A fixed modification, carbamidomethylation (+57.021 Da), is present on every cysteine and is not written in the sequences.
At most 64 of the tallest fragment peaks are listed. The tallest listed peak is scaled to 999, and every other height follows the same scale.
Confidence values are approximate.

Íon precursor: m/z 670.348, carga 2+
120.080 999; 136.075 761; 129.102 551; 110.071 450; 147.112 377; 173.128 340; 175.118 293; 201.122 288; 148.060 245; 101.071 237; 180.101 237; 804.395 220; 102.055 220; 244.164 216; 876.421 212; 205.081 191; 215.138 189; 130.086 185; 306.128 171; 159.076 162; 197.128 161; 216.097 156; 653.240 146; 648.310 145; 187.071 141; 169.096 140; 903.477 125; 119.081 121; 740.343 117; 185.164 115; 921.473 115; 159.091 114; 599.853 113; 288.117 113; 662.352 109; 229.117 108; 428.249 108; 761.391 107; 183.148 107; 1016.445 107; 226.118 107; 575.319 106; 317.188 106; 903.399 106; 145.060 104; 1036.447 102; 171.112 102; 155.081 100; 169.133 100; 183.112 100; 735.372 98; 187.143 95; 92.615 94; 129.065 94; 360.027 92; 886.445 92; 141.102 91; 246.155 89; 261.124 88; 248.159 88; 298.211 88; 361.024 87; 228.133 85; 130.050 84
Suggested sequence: QHLQEVSVLTGE (probable, 90%)
Modifications: none
Elemental formula: C57H94N16O21
Calculated mass: 1338.6779 Da
Source protein: Exosome complex component RRP41 (EXOSC4, A0A671XYF9)
Organism: Sparus aurata
Peaks accounted for:
a1 101.071
imm(E) 102.055
imm(H) 110.071
y1-H2O 130.050
y1 148.060
y2-H2O 187.071
y2 205.081
y3-H2O 288.117
y3 306.128
b6 735.372
b7-H2O 804.395
b8 921.473

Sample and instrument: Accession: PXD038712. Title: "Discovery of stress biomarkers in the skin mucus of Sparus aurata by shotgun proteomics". Source species: Sparus aurata. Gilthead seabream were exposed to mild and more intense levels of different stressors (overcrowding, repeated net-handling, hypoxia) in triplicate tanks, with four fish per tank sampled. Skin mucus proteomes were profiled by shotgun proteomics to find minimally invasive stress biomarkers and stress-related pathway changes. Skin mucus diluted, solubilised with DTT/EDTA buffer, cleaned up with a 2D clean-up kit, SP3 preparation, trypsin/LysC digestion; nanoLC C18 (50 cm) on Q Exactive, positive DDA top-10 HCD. Conditions of this sample: material: skin mucus; treatment: hypoxia. Proteolytic enzyme: trypsin. The peptides were measured on Q Exactive.